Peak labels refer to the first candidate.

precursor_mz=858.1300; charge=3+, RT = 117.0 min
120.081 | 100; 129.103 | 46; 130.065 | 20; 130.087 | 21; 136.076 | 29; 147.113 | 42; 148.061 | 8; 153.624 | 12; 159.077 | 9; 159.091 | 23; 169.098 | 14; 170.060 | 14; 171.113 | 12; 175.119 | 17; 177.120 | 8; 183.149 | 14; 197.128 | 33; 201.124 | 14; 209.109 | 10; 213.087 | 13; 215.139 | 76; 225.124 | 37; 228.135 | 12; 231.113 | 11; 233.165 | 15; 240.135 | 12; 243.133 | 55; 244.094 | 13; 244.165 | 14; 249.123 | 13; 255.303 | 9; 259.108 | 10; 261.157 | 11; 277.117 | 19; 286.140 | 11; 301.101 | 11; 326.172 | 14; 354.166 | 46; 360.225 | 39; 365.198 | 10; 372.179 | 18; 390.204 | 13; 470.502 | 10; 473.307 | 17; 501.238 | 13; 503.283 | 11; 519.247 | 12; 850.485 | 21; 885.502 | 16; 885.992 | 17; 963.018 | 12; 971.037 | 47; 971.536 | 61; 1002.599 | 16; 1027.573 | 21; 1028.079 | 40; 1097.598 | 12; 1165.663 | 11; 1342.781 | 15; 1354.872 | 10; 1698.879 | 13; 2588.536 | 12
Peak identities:
m/z 120.081: F immonium
m/z 129.103: y1-H2O
m/z 130.087: y1-NH3
m/z 147.113: y1
m/z 171.113: int(LG)
m/z 215.139: a2
m/z 225.124: b2-H2O
m/z 228.135: int(LGG)
m/z 231.113: int(FT-H2O)
m/z 243.133: b2
m/z 244.094: int(EN)
m/z 249.123: int(FT)
m/z 259.108: int(EF-H2O)
m/z 277.117: int(EF)
m/z 354.166: b3-H2O
m/z 360.225: y4
m/z 372.179: b3
m/z 390.204: int(LEF)
m/z 473.307: y5
m/z 501.238: b4-H2O
m/z 503.283: int(LEFL)
m/z 519.247: b4
m/z 885.502: y17++
m/z 971.037: y19++
m/z 971.536: y19++ M+1
m/z 1002.599: y10
m/z 1027.573: y20++
m/z 1028.079: y20++ M+1
m/z 1342.781: y13
Sequence: ELEFLGNAIENPSRPFTAILGGVK (prob. 0.90)
Calculated monoisotopic mass: 2571.3697 Da; Explained intensity: 65%; Bonds covered: 10 of 23; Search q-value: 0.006; Observed mass: 2571.368 Da; Order not fixed by the main ion series: E1-L2, G6-N7, A8-N11, P12-R14, P15-I19, G21-V23

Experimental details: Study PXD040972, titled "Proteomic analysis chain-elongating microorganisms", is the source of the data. Conditions of this sample: organism: Clostridium kluyveri-dominated enrichment culture; material: cell pellet; medium: mineral medium. Protease: trypsin. The instrument was Q Exactive, and the fragmentation method was HCD.